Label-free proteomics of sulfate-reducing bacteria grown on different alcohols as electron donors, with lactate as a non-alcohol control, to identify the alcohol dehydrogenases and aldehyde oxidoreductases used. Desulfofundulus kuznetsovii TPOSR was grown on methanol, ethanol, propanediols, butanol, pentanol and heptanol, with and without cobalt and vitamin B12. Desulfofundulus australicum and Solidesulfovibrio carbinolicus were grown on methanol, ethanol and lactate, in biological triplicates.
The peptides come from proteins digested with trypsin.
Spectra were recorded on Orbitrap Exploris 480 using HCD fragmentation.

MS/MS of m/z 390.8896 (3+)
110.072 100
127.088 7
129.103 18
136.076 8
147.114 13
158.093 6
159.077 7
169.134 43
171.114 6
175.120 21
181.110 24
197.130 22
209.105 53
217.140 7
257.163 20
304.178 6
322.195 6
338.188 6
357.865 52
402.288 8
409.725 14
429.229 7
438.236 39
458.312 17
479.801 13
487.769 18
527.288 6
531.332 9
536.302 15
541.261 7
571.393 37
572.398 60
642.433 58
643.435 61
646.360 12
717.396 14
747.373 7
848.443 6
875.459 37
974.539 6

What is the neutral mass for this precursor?
1169.647 Da = 3 × (m/z − 1.00728).

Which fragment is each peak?
- y1, 147.114
- y3, 402.288
- y4, 531.332
- y5, 646.360
- y6, 717.396
- y7 2+, 409.725
- y8, 875.459
- y8 2+, 438.236
- y9, 974.539
- y9 2+, 487.769
- y10 2+, 536.302
- y10 3+, 357.865
- b2, 197.130
- y1-H2O, 129.103
- y4-H2O 2+, 257.163
- y8-H2O 2+, 429.229
- y10-H2O 2+, 527.288
- a2, 169.134

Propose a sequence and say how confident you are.
1. VPVGTADEVRK, probability 99%